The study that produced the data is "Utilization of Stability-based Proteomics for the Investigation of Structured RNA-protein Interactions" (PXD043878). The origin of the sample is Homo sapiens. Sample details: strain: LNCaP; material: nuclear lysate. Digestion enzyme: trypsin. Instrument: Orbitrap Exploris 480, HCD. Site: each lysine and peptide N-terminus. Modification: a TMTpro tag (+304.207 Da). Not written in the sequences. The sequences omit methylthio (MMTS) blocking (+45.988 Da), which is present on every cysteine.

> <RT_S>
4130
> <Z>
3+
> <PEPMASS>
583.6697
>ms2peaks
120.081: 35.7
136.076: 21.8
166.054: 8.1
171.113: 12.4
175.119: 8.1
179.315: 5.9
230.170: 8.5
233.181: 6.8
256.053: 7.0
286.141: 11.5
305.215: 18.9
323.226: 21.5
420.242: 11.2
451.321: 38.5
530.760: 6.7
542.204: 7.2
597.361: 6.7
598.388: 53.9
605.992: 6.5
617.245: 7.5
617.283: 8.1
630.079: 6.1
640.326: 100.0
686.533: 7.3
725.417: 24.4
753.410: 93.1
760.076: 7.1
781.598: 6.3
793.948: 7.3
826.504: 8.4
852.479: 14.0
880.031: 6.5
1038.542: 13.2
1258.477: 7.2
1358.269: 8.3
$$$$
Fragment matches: 120.081 is immonium F | 136.076 is immonium Y | 171.113 is GI internal | 286.141 is VAD internal | 305.215 is whole tag | 420.242 is b1 | 451.321 is y1 | 598.388 is y2 | 640.326 is b3 | 725.417 is a4 | 753.410 is b4 | 826.504 is y4 | 852.479 is b5 | 1038.542 is b7
Match: DYGIVADLFK
Estimated probability: 0.99
Matched intensity: 74%
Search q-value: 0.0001
From protein: Electron transfer flavoprotein subunit alpha, mitochondrial (ETFA, P13804)
Protein positions: 312-321
Taxon: Homo sapiens
Specificity: one end was not made by the enzyme